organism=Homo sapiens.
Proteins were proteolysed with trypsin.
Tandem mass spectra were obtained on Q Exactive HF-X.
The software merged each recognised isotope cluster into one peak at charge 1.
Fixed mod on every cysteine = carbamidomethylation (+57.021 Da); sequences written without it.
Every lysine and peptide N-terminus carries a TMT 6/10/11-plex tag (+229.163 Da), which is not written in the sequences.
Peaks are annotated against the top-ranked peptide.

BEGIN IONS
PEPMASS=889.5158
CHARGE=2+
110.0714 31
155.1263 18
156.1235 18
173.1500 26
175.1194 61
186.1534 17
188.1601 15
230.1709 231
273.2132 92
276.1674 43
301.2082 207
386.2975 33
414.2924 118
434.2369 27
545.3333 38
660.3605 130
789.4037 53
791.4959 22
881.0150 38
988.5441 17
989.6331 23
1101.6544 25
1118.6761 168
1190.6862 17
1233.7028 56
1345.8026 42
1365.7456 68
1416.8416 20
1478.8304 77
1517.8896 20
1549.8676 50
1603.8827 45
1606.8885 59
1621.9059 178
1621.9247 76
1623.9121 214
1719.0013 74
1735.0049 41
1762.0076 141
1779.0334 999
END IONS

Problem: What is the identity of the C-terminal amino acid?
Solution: It is arginine (R).

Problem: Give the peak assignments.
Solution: y1 = 175.1194 | y4 = 434.2369 | y5 = 791.4959 | y7 = 989.6331 | y8 = 1118.6761 | y9 = 1233.7028 | b1 = 301.2082 | b2 = 414.2924 | b3 = 545.3333 | b4 = 660.3605 | b5 = 789.4037 | y8-NH3 = 1101.6544 | a1 = 273.2132 | a2 = 386.2975 | intact tag = 230.1709

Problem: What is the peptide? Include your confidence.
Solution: ALMDEVVKATSR
Est. probability: 99%